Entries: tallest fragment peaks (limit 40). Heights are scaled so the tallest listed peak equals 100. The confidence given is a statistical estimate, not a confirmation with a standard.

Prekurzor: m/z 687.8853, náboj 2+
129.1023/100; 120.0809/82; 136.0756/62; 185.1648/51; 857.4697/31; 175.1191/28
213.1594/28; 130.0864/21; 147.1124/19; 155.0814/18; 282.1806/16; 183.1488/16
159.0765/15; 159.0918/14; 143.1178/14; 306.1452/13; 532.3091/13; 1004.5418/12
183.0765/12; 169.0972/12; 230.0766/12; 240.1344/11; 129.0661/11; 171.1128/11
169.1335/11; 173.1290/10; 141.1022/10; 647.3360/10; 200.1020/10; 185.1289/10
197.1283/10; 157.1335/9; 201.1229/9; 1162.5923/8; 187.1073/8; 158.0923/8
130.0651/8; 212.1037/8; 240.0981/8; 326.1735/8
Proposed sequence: IVSAFPIDASQVK - 0.99
Modified residues: none | Molecular formula: C63H103N15O19 | Theoretical neutral mass: 1373.7555 Da | Error: +0.4 ppm | Bonds covered: 6 of 12 | Neutral mass: 1373.756 Da | Cleavage: one end was not made by the enzyme
Ion assignments: 129.10 [y1-H2O]; 120.08 [F immonium]; 185.16 [a2]; 857.47 [y8]; 213.16 [b2]; 130.09 [y1-NH3]; 147.11 [y1]; 282.18 [b3-H2O]; 306.15 [internal SAF]; 532.31 [y5]; 1004.54 [y9]; 647.34 [y6]; 326.17 [internal PID]

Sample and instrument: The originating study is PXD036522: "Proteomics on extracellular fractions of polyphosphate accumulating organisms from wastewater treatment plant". Freeze-dried biomass EPS extracted in 0.1 M NaOH at 80 °C, dialysed; bead beating in B-PER/TEAB, acetone precipitation, DTT/IAA, trypsin, Oasis HLB cleanup; label-free DDA shotgun proteomics on EASY nLC 1200 with Q Exactive Plus. Sample conditions: organism: polyphosphate accumulating organism enrichment (Ca. Accumulibacter, Dechloromonas); material: extracellular polymeric substances of enrichment biomass; treatment: 13C-acetate labelling; medium: mineral medium with acetate and yeast extract; setting: anaerobic-aerobic sequencing batch reactor, end of aerobic phase; extract: alkaline EPS extraction (0.1 M NaOH, 80 °C). Peptides were produced with trypsin as the protease. The fragmentation method was HCD.